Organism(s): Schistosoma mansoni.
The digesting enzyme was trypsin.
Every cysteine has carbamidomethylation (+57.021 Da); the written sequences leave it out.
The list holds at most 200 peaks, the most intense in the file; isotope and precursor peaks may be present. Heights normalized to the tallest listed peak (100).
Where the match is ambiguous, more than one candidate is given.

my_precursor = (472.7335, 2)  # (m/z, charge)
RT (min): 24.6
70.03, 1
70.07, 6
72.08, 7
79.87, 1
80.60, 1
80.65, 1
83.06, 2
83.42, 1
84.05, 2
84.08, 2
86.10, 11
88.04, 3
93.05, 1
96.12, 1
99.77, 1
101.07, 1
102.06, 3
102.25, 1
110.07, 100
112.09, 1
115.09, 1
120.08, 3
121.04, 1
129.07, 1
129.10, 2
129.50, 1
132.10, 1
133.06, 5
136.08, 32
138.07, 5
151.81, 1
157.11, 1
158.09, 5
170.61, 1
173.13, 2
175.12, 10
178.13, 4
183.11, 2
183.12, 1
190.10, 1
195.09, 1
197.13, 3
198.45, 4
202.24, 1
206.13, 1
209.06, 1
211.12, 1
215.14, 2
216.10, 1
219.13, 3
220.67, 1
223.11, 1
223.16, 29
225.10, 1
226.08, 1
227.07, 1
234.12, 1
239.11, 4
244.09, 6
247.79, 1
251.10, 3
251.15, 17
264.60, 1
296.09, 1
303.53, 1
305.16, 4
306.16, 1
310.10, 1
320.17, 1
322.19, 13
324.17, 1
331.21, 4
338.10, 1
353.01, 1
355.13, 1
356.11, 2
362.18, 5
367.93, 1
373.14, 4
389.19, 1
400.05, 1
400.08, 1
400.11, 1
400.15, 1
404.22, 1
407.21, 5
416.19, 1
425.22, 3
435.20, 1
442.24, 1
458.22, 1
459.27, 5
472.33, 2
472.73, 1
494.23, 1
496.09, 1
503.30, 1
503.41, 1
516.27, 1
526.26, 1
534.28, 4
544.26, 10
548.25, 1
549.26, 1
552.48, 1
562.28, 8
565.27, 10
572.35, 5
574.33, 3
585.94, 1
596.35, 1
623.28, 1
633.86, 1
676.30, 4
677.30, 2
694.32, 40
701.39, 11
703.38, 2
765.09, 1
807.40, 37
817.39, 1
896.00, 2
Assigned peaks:
m/z 175.12: y(1)
m/z 322.19: y(2)
m/z 565.27: y(4)
m/z 694.32: y(5)
m/z 807.40: y(6)
m/z 251.15: b(2)
m/z 494.23: b(4)
m/z 623.28: b(5)
m/z 157.11: y(1)-H2O
m/z 158.09: y(1)-NH3
m/z 305.16: y(2)-NH3
m/z 548.25: y(4)-NH3
m/z 676.30: y(5)-H2O
m/z 362.18: b(3)-H2O
m/z 223.16: a(2)
m/z 472.73: parent(2+)
m/z 216.10: int EN-CO
m/z 226.08: int EN-H2O
m/z 244.09: int EN
m/z 355.13: int ENE-H2O
m/z 373.14: int ENE
m/z 84.05: imm E-H2O
m/z 86.10: imm L/I
m/z 102.06: imm E
m/z 110.07: imm H
m/z 112.09: imm R-NH3
m/z 120.08: imm F
Best hit: HLENEFR (confidence 99%)
Theoretical neutral mass: 943.4512 Da | Precursor mass error: +1.3 ppm | Intensity explained: 60% | Cleavages seen: 6 of 6